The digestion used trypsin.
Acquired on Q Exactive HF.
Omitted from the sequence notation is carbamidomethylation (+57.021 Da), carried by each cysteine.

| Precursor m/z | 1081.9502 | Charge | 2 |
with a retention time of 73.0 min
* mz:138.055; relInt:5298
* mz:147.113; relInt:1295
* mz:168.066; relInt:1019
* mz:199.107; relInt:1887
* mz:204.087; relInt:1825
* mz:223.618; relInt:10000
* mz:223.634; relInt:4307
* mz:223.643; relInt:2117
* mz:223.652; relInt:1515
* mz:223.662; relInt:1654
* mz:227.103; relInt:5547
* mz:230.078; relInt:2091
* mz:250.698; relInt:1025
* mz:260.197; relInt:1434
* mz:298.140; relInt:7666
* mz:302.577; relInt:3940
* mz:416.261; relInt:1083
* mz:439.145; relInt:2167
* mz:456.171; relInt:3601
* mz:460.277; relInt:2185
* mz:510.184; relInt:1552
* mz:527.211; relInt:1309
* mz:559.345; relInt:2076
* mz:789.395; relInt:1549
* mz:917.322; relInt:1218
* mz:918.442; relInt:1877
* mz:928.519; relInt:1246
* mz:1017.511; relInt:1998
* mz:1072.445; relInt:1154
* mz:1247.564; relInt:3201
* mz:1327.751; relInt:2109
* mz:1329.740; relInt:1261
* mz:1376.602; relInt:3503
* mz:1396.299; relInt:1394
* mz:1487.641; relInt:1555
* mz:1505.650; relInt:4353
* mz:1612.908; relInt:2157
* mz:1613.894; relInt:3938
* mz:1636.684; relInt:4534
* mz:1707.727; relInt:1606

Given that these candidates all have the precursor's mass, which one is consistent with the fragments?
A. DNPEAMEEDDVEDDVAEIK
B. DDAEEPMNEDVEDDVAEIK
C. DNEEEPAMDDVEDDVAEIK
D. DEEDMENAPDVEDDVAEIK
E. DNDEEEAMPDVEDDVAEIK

A
Matches among the b and y ions: 15 for A, 7 for B, 9 for C, 7 for D and 8 for E.

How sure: 0.99
Peak assignments: 147.11 is y1, 230.08 is b2, 260.20 is y2, 298.14 is int(PEA), 439.15 is b4-17, 456.17 is b4, 460.28 is y4, 510.18 is b5-17, 527.21 is b5, 559.35 is y5, 789.40 is y7, 918.44 is y8, 1017.51 is y9, 1247.56 is y11, 1376.60 is y12, 1487.64 is y13-18, 1505.65 is y13, 1636.68 is y14, 1707.73 is y15